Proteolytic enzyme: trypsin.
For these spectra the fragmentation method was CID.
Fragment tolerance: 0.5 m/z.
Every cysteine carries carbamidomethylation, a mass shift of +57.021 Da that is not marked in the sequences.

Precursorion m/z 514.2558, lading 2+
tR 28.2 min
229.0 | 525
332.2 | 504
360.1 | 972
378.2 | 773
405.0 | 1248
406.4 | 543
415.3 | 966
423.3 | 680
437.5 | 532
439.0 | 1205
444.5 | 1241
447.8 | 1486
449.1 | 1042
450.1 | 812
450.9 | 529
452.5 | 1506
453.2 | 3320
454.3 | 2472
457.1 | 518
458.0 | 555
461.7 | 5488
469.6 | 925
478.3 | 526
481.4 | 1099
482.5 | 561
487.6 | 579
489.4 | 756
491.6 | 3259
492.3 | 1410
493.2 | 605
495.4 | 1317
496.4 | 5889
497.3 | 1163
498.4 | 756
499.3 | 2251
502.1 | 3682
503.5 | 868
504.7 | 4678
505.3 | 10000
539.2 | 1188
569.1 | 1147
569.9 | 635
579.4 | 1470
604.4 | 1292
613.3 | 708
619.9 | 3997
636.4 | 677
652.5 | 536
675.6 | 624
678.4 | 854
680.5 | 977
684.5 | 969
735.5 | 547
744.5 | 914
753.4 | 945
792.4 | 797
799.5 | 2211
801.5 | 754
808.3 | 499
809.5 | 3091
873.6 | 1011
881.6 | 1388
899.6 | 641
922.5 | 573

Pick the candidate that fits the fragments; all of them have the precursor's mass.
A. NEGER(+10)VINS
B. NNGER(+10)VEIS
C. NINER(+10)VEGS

NNGER(+10)VEIS, choice B. The number of matched b and y ions is 5 for A, 10 for B and 3 for C.

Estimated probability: 99%
Assigned peaks:
b2 229.0
b4 415.3
b8^2 461.7
precursor-H2O^2 505.3
y5 613.3
b6 680.5
b7-NH3 792.4
y7 799.5
b7 809.5
b8 922.5